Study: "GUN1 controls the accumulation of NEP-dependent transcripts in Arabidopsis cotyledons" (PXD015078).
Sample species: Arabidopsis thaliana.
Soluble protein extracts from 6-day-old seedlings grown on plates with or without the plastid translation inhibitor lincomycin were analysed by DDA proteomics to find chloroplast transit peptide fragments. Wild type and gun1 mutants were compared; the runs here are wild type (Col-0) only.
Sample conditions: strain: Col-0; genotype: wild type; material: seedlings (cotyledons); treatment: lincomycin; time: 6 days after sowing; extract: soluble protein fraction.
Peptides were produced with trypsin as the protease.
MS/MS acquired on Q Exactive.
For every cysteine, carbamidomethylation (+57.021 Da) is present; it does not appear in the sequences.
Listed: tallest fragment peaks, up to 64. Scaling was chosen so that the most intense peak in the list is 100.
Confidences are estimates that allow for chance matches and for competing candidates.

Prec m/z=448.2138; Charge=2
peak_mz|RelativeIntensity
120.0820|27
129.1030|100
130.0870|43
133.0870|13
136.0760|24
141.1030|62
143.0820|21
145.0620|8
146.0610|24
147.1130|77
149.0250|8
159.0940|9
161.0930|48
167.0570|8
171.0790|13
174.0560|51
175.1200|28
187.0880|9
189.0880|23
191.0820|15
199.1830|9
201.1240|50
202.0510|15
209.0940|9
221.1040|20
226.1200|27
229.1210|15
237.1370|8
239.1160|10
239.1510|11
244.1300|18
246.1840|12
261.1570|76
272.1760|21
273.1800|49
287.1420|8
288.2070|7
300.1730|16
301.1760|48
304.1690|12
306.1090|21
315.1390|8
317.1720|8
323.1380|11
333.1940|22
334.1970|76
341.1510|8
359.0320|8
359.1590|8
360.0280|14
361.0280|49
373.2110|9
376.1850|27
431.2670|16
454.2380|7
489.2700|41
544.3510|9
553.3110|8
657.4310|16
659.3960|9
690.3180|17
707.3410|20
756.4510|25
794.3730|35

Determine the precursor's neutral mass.
With 1.00728 as the proton mass, (m/z − 1.00728) × 2 = 894.413 Da.

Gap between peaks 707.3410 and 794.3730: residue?
Gap 87.0320: serine (S), residue mass 87.0320.

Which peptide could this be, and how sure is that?
TSW[Dioxidation]LDNK
Reliability: fairly high

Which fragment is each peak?
* 147.1130 = y1 +K
* 261.1570 = y2 +N
* 376.1850 = y3 +D
* 489.2700 = y4 +L
* 707.3410 = y5 +W[Dioxidation]
* 794.3730 = y6 +S
* 189.0880 = b2 +TS
* 129.1030 = y1-18
* 130.0870 = y1-17
* 244.1300 = y2-17
* 359.1590 = y3-17
* 690.3180 = y5-17
* 171.0790 = b2-18
* 161.0930 = a2
* 159.0940 = imm. W